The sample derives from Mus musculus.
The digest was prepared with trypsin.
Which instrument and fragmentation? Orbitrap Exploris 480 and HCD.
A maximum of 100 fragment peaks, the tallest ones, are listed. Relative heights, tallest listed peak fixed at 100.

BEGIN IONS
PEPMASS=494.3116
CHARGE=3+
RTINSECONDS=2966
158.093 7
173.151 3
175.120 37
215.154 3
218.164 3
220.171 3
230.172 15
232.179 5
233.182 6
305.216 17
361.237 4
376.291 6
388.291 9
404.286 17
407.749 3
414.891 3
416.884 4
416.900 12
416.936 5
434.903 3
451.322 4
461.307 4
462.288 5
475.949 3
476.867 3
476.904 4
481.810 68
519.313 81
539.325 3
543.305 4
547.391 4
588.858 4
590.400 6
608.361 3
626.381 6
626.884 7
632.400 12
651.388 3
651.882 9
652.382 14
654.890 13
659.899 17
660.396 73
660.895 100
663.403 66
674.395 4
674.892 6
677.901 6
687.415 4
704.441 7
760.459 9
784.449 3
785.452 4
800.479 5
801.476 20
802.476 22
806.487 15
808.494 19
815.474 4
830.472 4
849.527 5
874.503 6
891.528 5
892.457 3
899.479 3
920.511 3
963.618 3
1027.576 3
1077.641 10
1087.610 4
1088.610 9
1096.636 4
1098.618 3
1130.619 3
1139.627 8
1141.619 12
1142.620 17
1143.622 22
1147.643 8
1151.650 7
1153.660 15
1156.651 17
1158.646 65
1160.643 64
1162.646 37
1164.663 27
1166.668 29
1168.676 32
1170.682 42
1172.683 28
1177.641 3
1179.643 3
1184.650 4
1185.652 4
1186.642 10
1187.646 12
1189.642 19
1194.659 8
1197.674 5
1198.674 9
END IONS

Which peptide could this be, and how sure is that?
1. (tmtpro)-VDIQNK(tmtpro)R [high]

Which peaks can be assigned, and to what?
y(1)	175.120
y(3)^2+	361.237
y(4)	849.527
y(5)^2+	481.810
y(6)	1077.641
y(6)^2+	539.325
b(1)	404.286
b(2)	519.313
b(3)	632.400
b(4)	760.459
b(5)	874.503
y(1)-NH3	158.093
y(2)-NH3	590.400
y(3)-NH3	704.441
a(1)	376.291
intact tag	305.216